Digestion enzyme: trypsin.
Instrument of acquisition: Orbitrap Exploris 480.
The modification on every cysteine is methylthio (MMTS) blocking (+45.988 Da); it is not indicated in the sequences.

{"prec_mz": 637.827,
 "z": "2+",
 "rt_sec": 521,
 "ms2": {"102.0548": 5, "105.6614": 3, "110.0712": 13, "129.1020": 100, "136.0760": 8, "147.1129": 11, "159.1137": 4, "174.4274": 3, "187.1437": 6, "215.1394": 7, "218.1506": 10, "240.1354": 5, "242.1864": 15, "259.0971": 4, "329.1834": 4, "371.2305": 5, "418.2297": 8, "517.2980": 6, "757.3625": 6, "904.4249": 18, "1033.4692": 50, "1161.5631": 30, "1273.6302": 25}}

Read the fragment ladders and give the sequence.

The neutral mass calculated from the precursor m/z 637.827 and charge 2+ is 1273.639 Da.

y ions, from the C-terminus, starting at water plus a proton (19.018):
y1 147.1129: +128.0951 = K
y2 218.1506: +71.0377 = A
y4 418.2297: +200.0791 = a gap, perhaps A + E
y5 517.2980: +99.0683 = V
y(n) 904.4249: +387.1269 = an unassigned stretch
y(n) 1033.4692: +129.0443 = E
y(n) 1161.5631: +128.0939 = K
Mass difference, last y ion to MH+: 113.08 = L/I

b ions, from the N-terminus, starting at a proton (1.007):
b2 242.1864: +241.1791 = a gap, perhaps K + L/I
b3 371.2305: +129.0441 = E

Sequence with mass gaps: LKE(387.1269 Da)V(200.0791 Da)AK. Mass does not tell L from I, so L stands for either.

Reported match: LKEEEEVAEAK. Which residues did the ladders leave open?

EEE weighs 387.128, for the gap of 387.1269.
AE weighs 200.080, for the gap of 200.0791.
Peptide mass: 1273.640 Da (calculated).

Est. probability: 99%
Peak labels:
102.05	imm. E
129.10	y1-H2O+
147.11	y1+
218.15	y2+
242.19	b2+
329.18	y3-H2O+
371.23	b3+
418.23	y4+
517.30	y5+
904.42	y8+
1033.47	y9+
1161.56	y10+